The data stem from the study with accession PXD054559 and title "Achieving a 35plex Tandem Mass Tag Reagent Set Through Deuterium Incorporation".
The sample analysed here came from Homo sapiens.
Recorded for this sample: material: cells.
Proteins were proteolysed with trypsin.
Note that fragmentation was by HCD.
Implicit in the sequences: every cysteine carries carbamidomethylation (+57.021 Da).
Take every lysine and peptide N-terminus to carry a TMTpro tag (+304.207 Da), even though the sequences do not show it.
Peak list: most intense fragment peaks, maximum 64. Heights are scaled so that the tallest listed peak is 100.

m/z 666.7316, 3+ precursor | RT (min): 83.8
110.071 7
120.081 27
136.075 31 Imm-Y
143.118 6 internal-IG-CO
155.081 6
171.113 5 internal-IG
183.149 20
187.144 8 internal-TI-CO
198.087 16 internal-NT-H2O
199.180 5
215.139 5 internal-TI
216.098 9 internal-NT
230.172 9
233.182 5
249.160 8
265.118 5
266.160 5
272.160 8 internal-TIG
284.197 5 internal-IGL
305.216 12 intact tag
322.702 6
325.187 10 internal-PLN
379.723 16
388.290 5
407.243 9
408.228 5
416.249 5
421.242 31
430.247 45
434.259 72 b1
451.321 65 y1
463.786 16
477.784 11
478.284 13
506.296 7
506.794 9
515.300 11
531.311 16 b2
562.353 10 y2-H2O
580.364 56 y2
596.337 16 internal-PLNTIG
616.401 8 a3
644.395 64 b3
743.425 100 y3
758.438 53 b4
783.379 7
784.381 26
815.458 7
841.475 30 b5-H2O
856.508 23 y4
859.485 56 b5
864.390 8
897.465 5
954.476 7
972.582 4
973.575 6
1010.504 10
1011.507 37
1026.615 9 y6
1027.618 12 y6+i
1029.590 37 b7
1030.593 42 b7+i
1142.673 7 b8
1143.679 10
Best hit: EPLNTIGLIYEK 0.99
Modified residues: only the fixed ones; Calculated monoisotopic mass: 1997.1694 Da; Precursor mass error: +1.8 ppm; Matched intensity: 66%; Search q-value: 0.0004; Organism: Homo sapiens; Precursor neutral mass: 1997.173 Da